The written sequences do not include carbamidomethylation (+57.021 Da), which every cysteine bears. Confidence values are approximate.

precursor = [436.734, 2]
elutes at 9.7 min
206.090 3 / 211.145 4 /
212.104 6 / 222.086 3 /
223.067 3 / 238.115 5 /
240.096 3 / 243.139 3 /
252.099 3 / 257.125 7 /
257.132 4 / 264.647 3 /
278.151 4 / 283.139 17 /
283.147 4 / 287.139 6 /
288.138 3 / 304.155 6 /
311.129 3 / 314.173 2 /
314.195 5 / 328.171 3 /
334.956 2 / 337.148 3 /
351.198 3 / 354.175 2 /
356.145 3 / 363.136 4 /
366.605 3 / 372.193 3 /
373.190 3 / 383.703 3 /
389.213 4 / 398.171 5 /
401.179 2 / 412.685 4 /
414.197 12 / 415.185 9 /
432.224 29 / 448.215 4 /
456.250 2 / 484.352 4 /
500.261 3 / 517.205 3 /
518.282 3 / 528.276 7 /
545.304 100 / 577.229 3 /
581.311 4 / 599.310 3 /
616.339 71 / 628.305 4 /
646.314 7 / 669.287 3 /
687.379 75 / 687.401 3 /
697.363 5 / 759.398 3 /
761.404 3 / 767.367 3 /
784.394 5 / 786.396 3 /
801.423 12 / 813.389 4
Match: ANAALQER, very high
Molecular formula: C35H61N13O13 | Neutral mass: 871.453 Da | Order taken from the database: Q6-R8
Peak annotations: 545.304 -> y4, 687.379 -> y6, 616.339 -> y5, 432.224 -> y3, 801.423 -> y7, 528.276 -> y4-NH3, 257.125 -> b3, 287.139 -> y2-NH3, 784.394 -> y7-NH3, 240.096 -> b3-NH3, 599.310 -> y5-NH3

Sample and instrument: Organism(s): Brucella abortus. Sample conditions: material: cell lysate; extract: Strep-tag affinity pull-down of MpcA (MagStrep XT beads). Proteins were subjected to digestion with trypsin. The measurements were made on timsTOF Pro.